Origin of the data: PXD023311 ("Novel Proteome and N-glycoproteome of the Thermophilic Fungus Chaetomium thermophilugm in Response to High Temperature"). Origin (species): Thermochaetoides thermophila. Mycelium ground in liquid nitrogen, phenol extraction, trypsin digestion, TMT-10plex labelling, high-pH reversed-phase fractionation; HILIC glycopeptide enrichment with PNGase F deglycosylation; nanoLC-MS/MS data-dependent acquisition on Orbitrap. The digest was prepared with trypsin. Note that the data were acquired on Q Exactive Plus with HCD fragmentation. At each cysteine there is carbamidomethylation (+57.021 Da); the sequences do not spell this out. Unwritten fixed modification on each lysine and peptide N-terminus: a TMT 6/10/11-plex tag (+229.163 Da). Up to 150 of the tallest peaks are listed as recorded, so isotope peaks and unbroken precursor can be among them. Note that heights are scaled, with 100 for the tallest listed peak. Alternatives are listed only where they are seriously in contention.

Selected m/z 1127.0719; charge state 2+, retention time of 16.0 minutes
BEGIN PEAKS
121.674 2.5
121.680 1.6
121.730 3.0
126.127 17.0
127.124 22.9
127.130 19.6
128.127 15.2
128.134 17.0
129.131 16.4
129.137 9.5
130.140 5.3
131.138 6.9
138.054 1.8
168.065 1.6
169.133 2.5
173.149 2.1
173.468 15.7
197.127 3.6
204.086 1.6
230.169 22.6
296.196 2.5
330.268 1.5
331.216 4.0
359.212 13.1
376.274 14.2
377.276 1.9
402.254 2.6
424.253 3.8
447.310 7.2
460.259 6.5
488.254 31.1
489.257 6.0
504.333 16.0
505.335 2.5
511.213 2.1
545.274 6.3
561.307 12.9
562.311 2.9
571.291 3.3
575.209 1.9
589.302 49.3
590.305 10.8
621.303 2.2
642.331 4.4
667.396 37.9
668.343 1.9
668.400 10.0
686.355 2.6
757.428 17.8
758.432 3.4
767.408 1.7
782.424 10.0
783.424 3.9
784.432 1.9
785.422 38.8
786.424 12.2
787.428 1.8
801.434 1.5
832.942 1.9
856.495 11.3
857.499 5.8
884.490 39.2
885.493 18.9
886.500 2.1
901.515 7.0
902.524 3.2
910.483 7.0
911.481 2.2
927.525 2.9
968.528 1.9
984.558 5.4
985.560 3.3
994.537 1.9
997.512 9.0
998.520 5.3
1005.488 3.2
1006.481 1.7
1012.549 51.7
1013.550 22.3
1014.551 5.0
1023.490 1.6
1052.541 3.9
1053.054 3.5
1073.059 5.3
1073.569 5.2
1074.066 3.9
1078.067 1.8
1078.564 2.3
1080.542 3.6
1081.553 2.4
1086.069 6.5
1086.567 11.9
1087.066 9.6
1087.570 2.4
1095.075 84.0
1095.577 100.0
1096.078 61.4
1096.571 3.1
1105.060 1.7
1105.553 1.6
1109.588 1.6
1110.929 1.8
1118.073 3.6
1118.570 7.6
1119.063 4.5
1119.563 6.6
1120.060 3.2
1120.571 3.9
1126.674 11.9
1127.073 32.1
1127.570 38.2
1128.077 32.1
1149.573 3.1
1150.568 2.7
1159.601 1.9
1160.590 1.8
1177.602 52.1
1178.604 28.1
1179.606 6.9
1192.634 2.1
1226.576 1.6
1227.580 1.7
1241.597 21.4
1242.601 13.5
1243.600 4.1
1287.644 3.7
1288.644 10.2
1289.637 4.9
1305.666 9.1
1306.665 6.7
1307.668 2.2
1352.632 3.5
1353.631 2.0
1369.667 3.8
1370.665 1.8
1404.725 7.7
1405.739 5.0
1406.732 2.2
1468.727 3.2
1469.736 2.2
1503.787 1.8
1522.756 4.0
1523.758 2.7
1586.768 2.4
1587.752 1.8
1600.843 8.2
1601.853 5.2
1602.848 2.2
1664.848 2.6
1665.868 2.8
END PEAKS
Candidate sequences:
1. EETPVVQPM(ox)SQDYGAK: near certain, 99%
Formula: C92[13C]8H159N21[15N]2O33S; Monoisotopic mass: 2252.1400 Da; Intensity explained: 87%; Bond coverage: 14 of 15; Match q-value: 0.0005; From protein: 40S ribosomal protein S3 (CTHT_0026360, G0S6I7); Location: 218-233; Organism: Chaetomium thermophilum; Observed mass: 2252.129 Da
Assigned peaks:
m/z 126.13: reporter ion
m/z 127.12: reporter ion
m/z 127.13: reporter ion
m/z 128.13: reporter ion
m/z 128.13: reporter ion
m/z 129.13: reporter ion
m/z 129.14: reporter ion
m/z 130.14: reporter ion
m/z 131.14: reporter ion
m/z 169.13: int. PV-CO
m/z 197.13: int. PV
m/z 230.17: whole tag
m/z 296.20: int. PVV
m/z 331.22: a1
m/z 359.21: b1
m/z 376.27: y1
m/z 377.28: y1 13C
m/z 424.25: int. PVVQ
m/z 447.31: y2
m/z 460.26: a2
m/z 488.25: b2
m/z 489.26: b2 13C
m/z 504.33: y3
m/z 505.34: y3 13C
m/z 561.31: a3
m/z 562.31: a3 13C
m/z 571.29: b3-H2O
m/z 575.21: int. PM(ox)SQD
m/z 589.30: b3
m/z 590.31: b3 13C
m/z 621.30: y9++
m/z 667.40: y4
m/z 668.34: b4-H2O
m/z 668.40: y4 13C
m/z 686.36: b4
m/z 757.43: a5
m/z 758.43: a5 13C
m/z 767.41: b5-H2O
m/z 782.42: y5
m/z 783.42: y5 13C
m/z 784.43: y5 13C2
m/z 785.42: b5
m/z 786.42: b5 13C
m/z 787.43: b5 13C2
m/z 856.50: a6
m/z 857.50: a6 13C
m/z 884.49: b6
m/z 885.49: b6 13C
m/z 886.50: b6 13C2
m/z 910.48: y6
m/z 911.48: y6 13C
m/z 984.56: a7
m/z 985.56: a7 13C
m/z 994.54: b7-H2O
m/z 997.51: y7
m/z 998.52: y7 13C
m/z 1012.55: b7
m/z 1013.55: b7 13C
m/z 1014.55: b7 13C2
m/z 1095.08: p-CH4SO++
m/z 1095.58: p-CH4SO++ 13C
m/z 1096.08: p-CH4SO++ 13C2
m/z 1096.57: p-CH4SO++ 13C3
m/z 1118.07: p-H2O++
m/z 1118.57: p-NH3++
m/z 1119.06: p-NH3++ 13C
m/z 1119.56: p-NH3++ 13C2
m/z 1120.06: p-NH3++ 13C3
m/z 1127.07: p++
m/z 1127.57: p++ 13C
m/z 1128.08: p++ 13C2
m/z 1177.60: y9-CH4SO
m/z 1178.60: y9-CH4SO 13C
m/z 1179.61: y9-CH4SO 13C2
m/z 1192.63: b9-CH4SO
m/z 1241.60: y9
m/z 1242.60: y9 13C
m/z 1243.60: y9 13C2
m/z 1305.67: y10-CH4SO
m/z 1306.67: y10-CH4SO 13C
m/z 1307.67: y10-CH4SO 13C2
m/z 1352.63: y10-NH3
m/z 1353.63: y10-NH3 13C
m/z 1369.67: y10
m/z 1370.67: y10 13C
m/z 1404.73: y11-CH4SO
m/z 1405.74: y11-CH4SO 13C
m/z 1406.73: y11-CH4SO 13C2
m/z 1468.73: y11
m/z 1469.74: y11 13C
m/z 1522.76: b12-CH4SO
m/z 1523.76: b12-CH4SO 13C
m/z 1600.84: y13-CH4SO
m/z 1601.85: y13-CH4SO 13C
m/z 1602.85: y13-CH4SO 13C2
m/z 1664.85: y13